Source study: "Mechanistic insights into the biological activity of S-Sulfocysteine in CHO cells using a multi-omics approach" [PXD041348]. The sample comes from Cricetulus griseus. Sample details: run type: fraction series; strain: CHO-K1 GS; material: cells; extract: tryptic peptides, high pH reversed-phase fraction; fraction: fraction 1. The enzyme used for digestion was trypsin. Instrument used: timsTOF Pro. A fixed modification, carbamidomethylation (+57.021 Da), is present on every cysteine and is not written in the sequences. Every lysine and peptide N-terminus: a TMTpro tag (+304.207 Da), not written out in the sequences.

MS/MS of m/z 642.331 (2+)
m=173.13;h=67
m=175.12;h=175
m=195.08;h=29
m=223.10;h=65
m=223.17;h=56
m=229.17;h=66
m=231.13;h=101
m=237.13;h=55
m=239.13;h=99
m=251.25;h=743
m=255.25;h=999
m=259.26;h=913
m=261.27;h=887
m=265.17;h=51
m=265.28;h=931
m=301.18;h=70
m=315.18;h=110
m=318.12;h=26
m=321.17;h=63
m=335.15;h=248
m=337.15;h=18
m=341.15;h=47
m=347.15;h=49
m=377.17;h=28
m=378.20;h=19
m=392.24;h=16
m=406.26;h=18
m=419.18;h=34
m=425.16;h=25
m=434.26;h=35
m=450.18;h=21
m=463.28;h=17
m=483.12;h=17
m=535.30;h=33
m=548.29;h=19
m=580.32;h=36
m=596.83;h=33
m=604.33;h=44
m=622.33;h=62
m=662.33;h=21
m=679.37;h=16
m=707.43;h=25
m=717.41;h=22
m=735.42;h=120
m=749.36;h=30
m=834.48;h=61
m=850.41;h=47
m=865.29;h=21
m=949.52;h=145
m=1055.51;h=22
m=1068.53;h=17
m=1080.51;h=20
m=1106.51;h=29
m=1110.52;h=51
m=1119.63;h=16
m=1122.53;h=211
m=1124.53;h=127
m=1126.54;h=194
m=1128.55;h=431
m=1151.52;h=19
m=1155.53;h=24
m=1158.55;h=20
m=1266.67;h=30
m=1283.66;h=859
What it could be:
  ETSLVDCR, high
Molecular formula: C46[13C]7H91N13[15N]2O19S | Theoretical neutral mass: 1282.6512 Da | Bonds covered: 7 of 7 | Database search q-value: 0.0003 | Measured neutral mass: 1282.647 Da | Order taken from the database: none
Ion assignments:
  175.12 y1
  335.15 y2
  450.18 y3
  662.33 y5
  749.36 y6
  850.41 y7
  434.26 b1
  535.30 b2
  622.33 b3
  735.42 b4
  834.48 b5
  949.52 b6
  318.12 y2-17
  604.33 b3-18
  717.41 b4-18
  406.26 a1
  707.43 a4
  1283.66 p